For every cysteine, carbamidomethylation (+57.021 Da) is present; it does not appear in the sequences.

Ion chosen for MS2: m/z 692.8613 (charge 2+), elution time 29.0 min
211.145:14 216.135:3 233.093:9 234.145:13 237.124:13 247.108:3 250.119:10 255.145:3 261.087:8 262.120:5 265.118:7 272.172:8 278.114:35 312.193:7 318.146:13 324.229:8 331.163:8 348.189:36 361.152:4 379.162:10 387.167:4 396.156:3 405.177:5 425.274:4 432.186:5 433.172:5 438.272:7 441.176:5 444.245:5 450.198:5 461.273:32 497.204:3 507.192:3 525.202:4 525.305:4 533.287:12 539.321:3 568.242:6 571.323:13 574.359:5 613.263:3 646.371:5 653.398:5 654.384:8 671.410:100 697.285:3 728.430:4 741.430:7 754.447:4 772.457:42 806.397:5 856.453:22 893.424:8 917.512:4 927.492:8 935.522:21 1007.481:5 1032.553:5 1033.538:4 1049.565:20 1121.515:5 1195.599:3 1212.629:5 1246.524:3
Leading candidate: ATYNYTPIINSK
Posterior probability: 0.99
Could also be: none
Modifications: none; Chemical formula: C63H97N15O20; Cleavages seen: 9 of 11; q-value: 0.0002; From protein: Juvenile hormone-binding protein-like (LOC113509632, A0A6J1W7P3); Species: Galleria mellonella; Measured neutral mass: 1383.708 Da
What each peak is: 234.145 y2, 348.189 y3, 461.273 y4, 574.359 y5, 671.410 y6, 772.457 y7, 935.522 y8, 1049.565 y9, 1212.629 y10, 450.198 b4, 613.263 b5, 216.135 y2-H2O, 331.163 y3-NH3, 444.245 y4-NH3, 653.398 y6-H2O, 654.384 y6-NH3, 754.447 y7-H2O, 917.512 y8-H2O, 1195.599 y10-NH3, 318.146 b3-H2O, 432.186 b4-H2O, 433.172 b4-NH3, 697.285 b6-NH3, 211.145 PI internal, 237.124 TY-CO internal, 247.108 TY-H2O internal, 250.119 YN-CO internal, 265.118 TY internal, 278.114 YN internal, 312.193 TPI internal, 324.229 PII internal, 361.152 TYN-H2O internal, 379.162 TYN internal, 425.274 TPII internal, 438.272 PIIN internal, 441.176 YNY internal, 525.305 PIINS internal
Looks chimeric with: FNNNSCLGGFPR, 2+, precursor 691.82. Ions: 262.120 b2, 272.172 y2, 533.287 y5, 646.371 y6, 806.397 y7, 1007.481 y9, 1121.515 y10

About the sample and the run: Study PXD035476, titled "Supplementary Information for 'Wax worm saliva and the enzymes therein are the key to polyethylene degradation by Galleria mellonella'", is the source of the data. The sample is from Galleria mellonella. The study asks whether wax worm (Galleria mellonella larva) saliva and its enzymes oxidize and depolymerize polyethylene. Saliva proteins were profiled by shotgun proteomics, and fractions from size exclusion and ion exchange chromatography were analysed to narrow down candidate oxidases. Saliva diluted in Tris-Cl/NaCl/DTT/glycerol buffer; tryptic peptides separated on Easy-nLC 1000 with PepMap C18 (15 cm), 60 min gradient; Q Exactive HF, data-dependent top-15 HCD, positive mode; Sequest/Proteome Discoverer search. Sample conditions: material: saliva; time: larva; medium: beeswax. The protein sample was treated with trypsin for digestion. The experiment used Q Exactive HF as its mass spectrometer.